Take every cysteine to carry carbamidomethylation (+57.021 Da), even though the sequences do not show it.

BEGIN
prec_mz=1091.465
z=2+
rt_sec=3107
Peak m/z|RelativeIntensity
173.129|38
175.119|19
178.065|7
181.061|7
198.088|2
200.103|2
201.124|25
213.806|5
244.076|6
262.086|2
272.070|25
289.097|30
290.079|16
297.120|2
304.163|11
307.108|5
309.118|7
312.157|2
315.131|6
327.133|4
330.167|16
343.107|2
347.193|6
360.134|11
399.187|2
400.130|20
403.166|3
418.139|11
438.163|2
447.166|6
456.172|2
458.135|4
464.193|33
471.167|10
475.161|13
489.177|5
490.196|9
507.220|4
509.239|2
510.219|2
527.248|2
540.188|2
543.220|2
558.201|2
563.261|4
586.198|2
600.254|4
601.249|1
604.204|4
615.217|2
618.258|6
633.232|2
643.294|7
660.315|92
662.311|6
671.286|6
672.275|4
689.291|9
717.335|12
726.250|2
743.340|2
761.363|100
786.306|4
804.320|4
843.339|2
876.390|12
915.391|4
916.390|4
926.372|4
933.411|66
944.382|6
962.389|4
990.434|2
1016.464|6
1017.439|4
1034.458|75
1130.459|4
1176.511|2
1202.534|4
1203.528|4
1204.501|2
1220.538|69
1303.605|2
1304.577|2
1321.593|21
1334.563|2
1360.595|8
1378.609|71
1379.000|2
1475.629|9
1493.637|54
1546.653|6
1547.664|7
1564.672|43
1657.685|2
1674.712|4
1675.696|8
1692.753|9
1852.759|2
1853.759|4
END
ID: SIECQADGTWTGDTPVCER [near certain]
Modifications: only the fixed ones
Formula: C88H136N26O35S2
Share of listed intensity explained: 86%
Taxon: Dreissena polymorpha
Precursor neutral mass: 2180.915 Da
Order taken from the database: S1-I2
Labelled peaks: 173.13 = a_2, 175.12 = y_1, 200.10 = internal QA, 201.12 = b_2, 262.09 = internal EC-CO, 272.07 = internal EC-H2O, 289.10 = internal CQ, 290.08 = internal EC, 304.16 = y_2, 312.16 = b_3-H2O, 315.13 = internal QAD, 330.17 = b_3, 360.13 = internal CQA, 400.13 = internal ECQ-H2O, 403.17 = internal IEC, 418.14 = internal ECQ, 447.17 = y_3-NH3, 464.19 = y_3, 475.16 = internal CQAD, 489.18 = internal ECQA, 490.20 = b_4, 563.26 = y_4, 618.26 = b_5, 643.29 = y_5-NH3, 660.32 = y_5, 671.29 = b_6-H2O, 689.29 = b_6, 761.36 = y_6, 786.31 = b_7-H2O, 804.32 = b_7, 843.34 = b_8-H2O, 876.39 = y_7, 916.39 = y_8-NH3, 933.41 = y_8, 944.38 = b_9-H2O, 962.39 = b_9, 1017.44 = y_9-NH3, 1034.46 = y_9, 1130.46 = b_10-H2O, 1202.53 = y_10-H2O, 1203.53 = y_10-H2O isotope, 1220.54 = y_10, 1321.59 = y_11, 1360.60 = y_12-H2O, 1378.61 = y_12, 1475.63 = y_13-H2O, 1493.64 = y_13, 1546.65 = y_14-H2O, 1547.66 = y_14-H2O isotope, 1564.67 = y_14, 1674.71 = y_15-H2O, 1675.70 = y_15-NH3, 1852.76 = y_16, 1853.76 = y_16 isotope

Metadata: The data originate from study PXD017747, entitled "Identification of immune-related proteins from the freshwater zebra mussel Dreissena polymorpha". The origin of the sample is Dreissena polymorpha. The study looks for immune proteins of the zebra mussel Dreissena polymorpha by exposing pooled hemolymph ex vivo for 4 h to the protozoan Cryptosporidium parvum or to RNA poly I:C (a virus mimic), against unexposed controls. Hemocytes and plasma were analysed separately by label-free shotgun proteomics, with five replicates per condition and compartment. Digestion was done with trypsin. Note that the instrument was Q Exactive HF.